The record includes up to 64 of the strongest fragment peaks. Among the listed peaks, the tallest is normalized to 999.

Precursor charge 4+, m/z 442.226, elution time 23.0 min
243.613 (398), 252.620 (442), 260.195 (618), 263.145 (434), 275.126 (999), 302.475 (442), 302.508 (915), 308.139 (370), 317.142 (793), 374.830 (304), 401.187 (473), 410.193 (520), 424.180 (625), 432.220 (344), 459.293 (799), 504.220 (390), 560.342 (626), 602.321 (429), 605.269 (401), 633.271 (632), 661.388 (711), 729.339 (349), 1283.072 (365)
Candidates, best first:
1. HHQTEVSGTQTTAQLK (99%)
Mods: none
Calculated mass: 1764.8755 Da
Cleavages seen: 8 of 15
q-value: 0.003
Protein: Neuronal cell adhesion molecule (NRCAM, Q92823)
Protein positions: 695-710
Protein's organism: Homo sapiens
Precursor neutral mass: 1764.875 Da
Peak assignments:
243.613 398 b4-H2O^2+
252.620 442 b4^2+
260.195 618 y2
263.145 434 none
275.126 999 b2
302.475 442 none
302.508 915 none
308.139 370 b5-H2O^2+
317.142 793 b5^2+
374.830 304 none
401.187 473 b7-H2O^2+
410.193 520 b7^2+
424.180 625 none
432.220 344 none
459.293 799 y4
504.220 390 none
560.342 626 y5
602.321 429 none
605.269 401 none
633.271 632 b5
661.388 711 y6
729.339 349 none
1283.072 365 none

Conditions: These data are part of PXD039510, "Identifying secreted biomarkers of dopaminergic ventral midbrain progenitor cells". Sampled organism(s): Homo sapiens. Recorded for this sample: method: label-free LC-MS/MS, Q Exactive HF-X. The peptides result from digestion with trypsin. Ion dissociation was performed by HCD.